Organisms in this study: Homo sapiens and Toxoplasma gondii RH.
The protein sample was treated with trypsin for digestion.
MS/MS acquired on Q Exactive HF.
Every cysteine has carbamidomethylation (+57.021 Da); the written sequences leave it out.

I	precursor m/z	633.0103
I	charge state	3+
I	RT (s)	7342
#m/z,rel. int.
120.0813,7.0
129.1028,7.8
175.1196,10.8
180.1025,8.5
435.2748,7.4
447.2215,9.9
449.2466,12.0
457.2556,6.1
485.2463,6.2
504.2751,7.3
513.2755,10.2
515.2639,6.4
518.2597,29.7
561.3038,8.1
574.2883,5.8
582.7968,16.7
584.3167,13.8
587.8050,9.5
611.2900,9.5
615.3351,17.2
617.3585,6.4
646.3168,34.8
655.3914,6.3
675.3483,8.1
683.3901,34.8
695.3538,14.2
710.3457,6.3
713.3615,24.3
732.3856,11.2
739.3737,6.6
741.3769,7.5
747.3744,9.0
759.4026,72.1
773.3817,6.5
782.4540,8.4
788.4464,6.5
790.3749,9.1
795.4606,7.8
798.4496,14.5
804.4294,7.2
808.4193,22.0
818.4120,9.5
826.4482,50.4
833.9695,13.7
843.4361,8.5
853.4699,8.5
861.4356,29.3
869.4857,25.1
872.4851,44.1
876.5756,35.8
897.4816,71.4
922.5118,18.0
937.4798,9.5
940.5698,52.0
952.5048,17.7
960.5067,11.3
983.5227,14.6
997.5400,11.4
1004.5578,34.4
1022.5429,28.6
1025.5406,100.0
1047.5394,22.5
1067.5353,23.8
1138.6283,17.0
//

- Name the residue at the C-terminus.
  Lysine (K).

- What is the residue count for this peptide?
  It has 17 residues.

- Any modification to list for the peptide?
  Modifications to report: none.

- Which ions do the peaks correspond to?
  y4 (447.22), y5 (518.26), y6 (646.32), y7 (759.40), y8 (872.49), y15++ (833.97), b4 (515.26), b6 (713.36), b7 (826.45), b8 (897.48), b8++ (449.25), b9 (1025.54), b9++ (513.28), b10 (1138.63), y1-H2O (129.10), y9-NH3 (983.52), b6-H2O (695.35), b9-H2O++ (504.28), b10-NH3++ (561.30), b11-H2O++ (617.36), a7 (798.45), a8 (869.49)

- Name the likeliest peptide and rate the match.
  TEQRPTLAQLLQANGEK 99%

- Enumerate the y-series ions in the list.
  y4, y5, y6, y7, y8 and y15.

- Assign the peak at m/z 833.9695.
  It is y15++ at m/z 833.9695: the last 15 residues (QRPTLAQLLQANGEK), charge 2+.

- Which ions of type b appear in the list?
  b4, b6, b7, b8, b9 and b10.